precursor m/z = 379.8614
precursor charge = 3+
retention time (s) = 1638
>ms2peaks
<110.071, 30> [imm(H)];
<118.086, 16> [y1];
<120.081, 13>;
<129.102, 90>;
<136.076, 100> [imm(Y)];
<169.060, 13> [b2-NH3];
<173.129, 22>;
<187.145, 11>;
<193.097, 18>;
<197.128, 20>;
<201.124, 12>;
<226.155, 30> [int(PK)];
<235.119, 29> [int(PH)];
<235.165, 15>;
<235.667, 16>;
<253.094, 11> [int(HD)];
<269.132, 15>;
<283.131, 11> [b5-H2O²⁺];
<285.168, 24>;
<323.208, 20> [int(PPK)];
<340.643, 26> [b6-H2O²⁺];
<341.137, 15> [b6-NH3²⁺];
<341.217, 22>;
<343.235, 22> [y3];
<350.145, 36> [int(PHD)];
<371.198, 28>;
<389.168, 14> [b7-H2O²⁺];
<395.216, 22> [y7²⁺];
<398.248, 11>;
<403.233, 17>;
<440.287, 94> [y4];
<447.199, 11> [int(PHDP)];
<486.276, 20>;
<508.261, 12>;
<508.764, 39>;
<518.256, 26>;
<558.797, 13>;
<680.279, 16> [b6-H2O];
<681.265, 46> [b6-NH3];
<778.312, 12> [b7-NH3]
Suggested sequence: QGYPHDPPKV
Confidence: high
PTMs: none; Molecular formula: C52H76N14O15; Theoretical neutral mass: 1136.5615 Da; Error: +0.8 ppm; Intensity explained: 56%; Bonds covered: 4 of 9; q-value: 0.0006; Source protein: NEDD8-conjugating enzyme Ubc12 (UBE2M, P61081); Residues: 84-93; Taxon: Homo sapiens; Neutral mass: 1136.562 Da

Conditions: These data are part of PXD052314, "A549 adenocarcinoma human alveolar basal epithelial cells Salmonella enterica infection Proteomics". Species in the dataset: Escherichia coli and Homo sapiens. Conditions of this sample: strain: A549; material: cells. The peptides went into the measurement without being digested by a protease. Instrument used: Orbitrap Exploris 480. Fragmentation used: HCD.